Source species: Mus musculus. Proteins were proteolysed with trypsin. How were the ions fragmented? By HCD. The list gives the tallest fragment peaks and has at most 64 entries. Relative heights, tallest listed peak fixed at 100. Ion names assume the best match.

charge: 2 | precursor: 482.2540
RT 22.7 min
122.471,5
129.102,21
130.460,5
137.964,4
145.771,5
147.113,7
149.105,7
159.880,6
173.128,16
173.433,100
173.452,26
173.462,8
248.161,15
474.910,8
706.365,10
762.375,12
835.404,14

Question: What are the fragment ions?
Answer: 129.102 y1-H2O; 248.161 y2; 835.404 y7; 706.365 y6; 147.113 y1

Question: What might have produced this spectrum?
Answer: KEEISETK (prob. 99%)